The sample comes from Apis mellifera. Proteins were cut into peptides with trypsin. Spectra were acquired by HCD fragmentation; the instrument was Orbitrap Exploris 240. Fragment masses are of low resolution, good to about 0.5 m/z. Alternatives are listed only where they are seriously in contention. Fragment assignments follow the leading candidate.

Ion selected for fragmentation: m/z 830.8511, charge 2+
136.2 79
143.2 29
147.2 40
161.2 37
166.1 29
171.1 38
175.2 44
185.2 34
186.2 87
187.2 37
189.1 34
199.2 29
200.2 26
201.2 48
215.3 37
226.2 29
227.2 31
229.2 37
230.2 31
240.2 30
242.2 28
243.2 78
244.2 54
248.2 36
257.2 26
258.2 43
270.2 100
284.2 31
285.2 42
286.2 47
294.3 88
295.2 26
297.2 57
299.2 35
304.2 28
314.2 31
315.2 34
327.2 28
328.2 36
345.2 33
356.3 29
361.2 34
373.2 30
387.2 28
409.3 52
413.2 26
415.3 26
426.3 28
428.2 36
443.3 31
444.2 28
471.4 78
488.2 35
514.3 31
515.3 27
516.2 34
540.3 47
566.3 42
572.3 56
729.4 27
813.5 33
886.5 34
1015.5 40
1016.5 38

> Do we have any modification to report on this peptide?
No, none to report.

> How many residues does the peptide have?
14 residues.

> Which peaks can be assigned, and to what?
147.2 (y1) | 294.3 (y2) | 409.3 (y3) | 572.3 (y4) | 886.5 (y7) | 1015.5 (y8) | 189.1 (b2) | 304.2 (b3) | 171.1 (b2-H2O) | 286.2 (b3-H2O) | 161.2 (a2) | 136.2 (immonium Y)

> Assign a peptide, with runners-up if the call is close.
TSDDNIEANEYDFK - 0.99

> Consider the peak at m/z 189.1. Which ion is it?
m/z 189.1 is identified as b2, representing the first 2 residues (TS), charge 1+.

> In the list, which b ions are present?
b2 and b3.

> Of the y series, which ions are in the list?
y1, y2, y3, y4, y7 and y8.

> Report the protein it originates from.
Nuclear pore complex protein Nup133 (LOC411735, A0A7M7ITQ0), residues 1019 to 1032.